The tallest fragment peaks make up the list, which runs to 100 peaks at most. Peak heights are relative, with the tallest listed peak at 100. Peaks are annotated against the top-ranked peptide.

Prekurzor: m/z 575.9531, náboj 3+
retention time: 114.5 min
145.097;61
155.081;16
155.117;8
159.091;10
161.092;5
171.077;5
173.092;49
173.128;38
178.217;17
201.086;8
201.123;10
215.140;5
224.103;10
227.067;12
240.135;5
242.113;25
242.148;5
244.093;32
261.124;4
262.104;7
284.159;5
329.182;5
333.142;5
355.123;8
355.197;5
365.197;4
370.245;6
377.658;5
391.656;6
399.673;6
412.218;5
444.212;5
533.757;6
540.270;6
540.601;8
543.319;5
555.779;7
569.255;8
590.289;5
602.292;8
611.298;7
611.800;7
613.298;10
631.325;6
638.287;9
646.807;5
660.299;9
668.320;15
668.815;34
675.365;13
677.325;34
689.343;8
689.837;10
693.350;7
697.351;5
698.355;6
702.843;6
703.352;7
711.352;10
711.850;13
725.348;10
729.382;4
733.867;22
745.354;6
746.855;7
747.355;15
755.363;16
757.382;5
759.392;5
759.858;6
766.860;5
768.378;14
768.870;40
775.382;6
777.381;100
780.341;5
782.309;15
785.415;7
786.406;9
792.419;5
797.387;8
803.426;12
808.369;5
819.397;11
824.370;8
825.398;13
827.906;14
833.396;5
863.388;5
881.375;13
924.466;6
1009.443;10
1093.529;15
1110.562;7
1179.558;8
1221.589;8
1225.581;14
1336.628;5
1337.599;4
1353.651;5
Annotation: 262.10: y2 +EN; 333.14: y3 +A; 675.37: y6 +KTI; 803.43: y7 +Q; 1225.58: y10 +D[Cation:Na]WV; 613.30: y10++; 1353.65: y11 +Q; 677.33: y11++; 733.87: y12++ +I; 777.38: y13++ +S; 827.91: y14++ +T; 173.09: b2 +AT; 638.29: b6; 824.37: b7 +W; 1179.56: b10 +VQK; 590.29: b10++; 697.35: b12++ +TI; 797.39: b14++ +AE; 244.09: y2-H2O; 329.18: y6-H2O++; 785.42: y7-H2O; 786.41: y7-NH3; 1336.63: y11-NH3; 668.32: y11-H2O++; 668.82: y11-NH3++; 725.35: y12-NH3++; 768.38: y13-H2O++; 768.87: y13-NH3++; 819.40: y14-NH3++; 155.08: b2-H2O; 242.11: b3-H2O; 355.20: b4-H2O; 145.10: a2; 173.13: internal SI-CO; 201.09: internal AE; 201.12: internal SI; 215.14: internal TI; 242.15: internal IQ; 159.09: Imm-W
Rank 1: ATSIQDWVQKTIAEN plus a sodium ion in place of a proton (+21.982 Da), site not determined
Probability: 90%
Measured neutral mass: 1724.837 Da

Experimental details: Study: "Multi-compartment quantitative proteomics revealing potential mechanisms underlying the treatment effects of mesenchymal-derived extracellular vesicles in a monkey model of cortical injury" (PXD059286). The sample material stems from Macaca mulatta. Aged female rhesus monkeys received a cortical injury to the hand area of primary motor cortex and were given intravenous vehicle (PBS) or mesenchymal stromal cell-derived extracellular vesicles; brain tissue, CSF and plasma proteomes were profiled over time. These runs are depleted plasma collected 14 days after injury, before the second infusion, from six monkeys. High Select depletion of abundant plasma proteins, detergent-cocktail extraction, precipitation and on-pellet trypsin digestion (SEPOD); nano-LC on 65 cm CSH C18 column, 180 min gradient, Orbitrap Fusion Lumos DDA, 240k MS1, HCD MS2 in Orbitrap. Sample conditions: material: depleted plasma; health: cortical injury of primary motor cortex; time: 14 days after injury (before second infusion). Digestion protease: trypsin. The peptide ions were fragmented by HCD; the mass spectrometer was Orbitrap Fusion Lumos.